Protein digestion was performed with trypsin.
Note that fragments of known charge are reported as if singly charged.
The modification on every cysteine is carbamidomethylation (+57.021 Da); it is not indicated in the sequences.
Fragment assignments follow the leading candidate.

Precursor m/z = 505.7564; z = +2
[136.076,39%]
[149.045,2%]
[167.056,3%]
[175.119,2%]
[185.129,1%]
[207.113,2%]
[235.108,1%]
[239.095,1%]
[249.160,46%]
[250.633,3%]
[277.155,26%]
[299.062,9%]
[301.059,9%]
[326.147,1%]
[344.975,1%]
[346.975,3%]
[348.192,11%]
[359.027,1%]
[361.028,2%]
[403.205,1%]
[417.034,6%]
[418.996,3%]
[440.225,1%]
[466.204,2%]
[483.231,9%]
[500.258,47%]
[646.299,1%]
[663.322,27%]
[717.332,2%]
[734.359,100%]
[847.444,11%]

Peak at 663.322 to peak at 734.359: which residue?
Peak-to-peak difference 71.037; matches alanine (A), residue mass 71.037.

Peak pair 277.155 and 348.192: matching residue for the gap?
Gap of 71.037 observed, consistent with residue mass 71.037 for alanine (A).

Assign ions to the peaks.
136.076 = immonium Y, 175.119 = y1, 185.129 = internal LA, 207.113 = internal AY-CO, 235.108 = internal AY, 249.160 = a2, 250.633 = y4++, 277.155 = b2, 326.147 = internal PNN, 348.192 = b3, 403.205 = y3, 483.231 = y4-NH3, 500.258 = y4, 646.299 = y5-NH3, 663.322 = y5, 717.332 = y6-NH3, 734.359 = y6, 847.444 = y7

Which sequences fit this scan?
* YLAYPNNR (0.99)

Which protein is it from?
SFRICE_009596 (SFRICE_009596, A0A2H1VG43, Spodoptera frugiperda), residues 201 to 208; the same sequence is also encoded elsewhere (other genes: 2).

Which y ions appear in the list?
y1, y3, y4, y5, y6 and y7.

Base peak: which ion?
Peak m/z 734.359 -> y6: the last 6 residues (AYPNNR), charge 1+.